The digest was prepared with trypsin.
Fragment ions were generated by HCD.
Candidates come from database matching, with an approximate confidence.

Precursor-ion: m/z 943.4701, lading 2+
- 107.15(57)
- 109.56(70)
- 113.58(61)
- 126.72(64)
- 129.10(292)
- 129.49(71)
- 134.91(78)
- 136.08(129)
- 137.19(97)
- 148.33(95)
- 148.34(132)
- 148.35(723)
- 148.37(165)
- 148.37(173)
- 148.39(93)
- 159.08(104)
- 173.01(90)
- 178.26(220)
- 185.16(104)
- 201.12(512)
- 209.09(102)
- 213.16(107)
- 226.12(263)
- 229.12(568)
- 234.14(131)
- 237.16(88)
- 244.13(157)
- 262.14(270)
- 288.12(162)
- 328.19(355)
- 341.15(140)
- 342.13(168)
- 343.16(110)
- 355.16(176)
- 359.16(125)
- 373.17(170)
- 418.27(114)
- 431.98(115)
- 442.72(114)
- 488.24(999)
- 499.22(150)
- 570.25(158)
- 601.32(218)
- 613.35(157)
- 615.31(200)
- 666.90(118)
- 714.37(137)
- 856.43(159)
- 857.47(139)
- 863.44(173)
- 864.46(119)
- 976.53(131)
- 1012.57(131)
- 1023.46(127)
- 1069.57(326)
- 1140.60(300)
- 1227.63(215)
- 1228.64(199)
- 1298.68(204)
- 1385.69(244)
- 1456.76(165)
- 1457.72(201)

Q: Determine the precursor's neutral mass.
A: The m/z less the proton mass (1.00728), all multiplied by 2, is 1884.926 Da.

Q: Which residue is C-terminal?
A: Lysine [K].

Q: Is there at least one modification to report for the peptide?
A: No modification to report.

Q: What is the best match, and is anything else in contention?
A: SAEAAASASAGGVAAVFAYSK
Estimated confidence: confident, 99%
Close rivals: -

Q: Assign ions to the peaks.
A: y1-H2O 129.10, immonium Y 136.08, b2 159.08, y2 234.14, b3 288.12, b4-H2O 341.15, int(AEAA) 343.16, b4 359.16, b7-H2O 570.25, y5 615.31, y6 714.37, y11 1069.57, y12 1140.60, y13 1227.63, y14 1298.68, y15 1385.69, y16 1456.76

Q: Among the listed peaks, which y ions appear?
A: y2, y5, y6, y11, y12, y13, y14, y15 and y16.

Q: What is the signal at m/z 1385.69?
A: The peak at m/z 1385.69 comes from y15, that is, the last 15 residues (SASAGGVAAVFAYSK), charge 1+.

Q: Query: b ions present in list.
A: b2, b3 and b4.

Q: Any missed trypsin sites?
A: No, none.